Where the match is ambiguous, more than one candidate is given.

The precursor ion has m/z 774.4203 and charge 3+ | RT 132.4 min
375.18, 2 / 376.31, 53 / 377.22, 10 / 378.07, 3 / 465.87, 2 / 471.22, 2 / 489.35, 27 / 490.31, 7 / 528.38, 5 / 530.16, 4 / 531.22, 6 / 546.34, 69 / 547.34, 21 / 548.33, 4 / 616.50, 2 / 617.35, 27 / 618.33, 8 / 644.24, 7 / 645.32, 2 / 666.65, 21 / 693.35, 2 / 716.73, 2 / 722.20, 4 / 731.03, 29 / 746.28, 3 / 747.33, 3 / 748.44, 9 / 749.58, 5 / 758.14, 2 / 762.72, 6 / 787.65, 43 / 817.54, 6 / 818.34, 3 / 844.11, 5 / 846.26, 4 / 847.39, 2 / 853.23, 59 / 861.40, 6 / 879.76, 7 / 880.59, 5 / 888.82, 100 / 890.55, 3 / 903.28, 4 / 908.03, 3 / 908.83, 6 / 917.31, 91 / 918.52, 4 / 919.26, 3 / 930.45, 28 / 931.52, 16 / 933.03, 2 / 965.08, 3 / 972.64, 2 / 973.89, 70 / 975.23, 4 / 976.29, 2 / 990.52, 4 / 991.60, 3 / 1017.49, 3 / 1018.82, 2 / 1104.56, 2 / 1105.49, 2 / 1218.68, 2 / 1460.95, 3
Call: (tmt)-DGQSEAISSNLELMAGLK(tmt)
How sure: very high, 99%
Competing matches: none close
Modified residues: a TMT 6/10/11-plex tag on the N-terminus and a TMT 6/10/11-plex tag on K18 | Backbone bonds with an ion: 13 of 17 | Protein: acetyl-CoA carboxytransferase (PAPYR_5624, A0ABQ8UHD7)
Fragment ions:
888.82 → b15^2
917.31 → b16^2
973.89 → b17^2
546.34 → y3
853.23 → y14^2 or b14^2
376.31 → y1
787.65 → b13^2
731.03 → b12^2
930.45 → b7
489.35 → y2
617.35 → y4
666.65 → b11^2
547.34 → y3 13C
931.52 → b7 13C
377.22 → y1 13C
748.44 → y5
618.33 → y4 13C
490.31 → y2 13C
528.38 → y3-H2O
749.58 → y5 13C
990.52 → y7
530.16 → b3
746.28 → b5
1017.49 → b8
991.60 → y7 13C
1218.68 → b10
1104.56 → b9
972.64 → y7-H2O

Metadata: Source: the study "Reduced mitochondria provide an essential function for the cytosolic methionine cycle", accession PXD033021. Sample from Paratrimastix pyriformis. Recorded for this sample: material: cells; tmt channels: differential centrifugation subcellular fractions (LOPIT). The proteins were cleaved with trypsin. How were the spectra acquired? On Orbitrap Fusion, using CID. Fragment masses are of low resolution, good to about 0.5 m/z.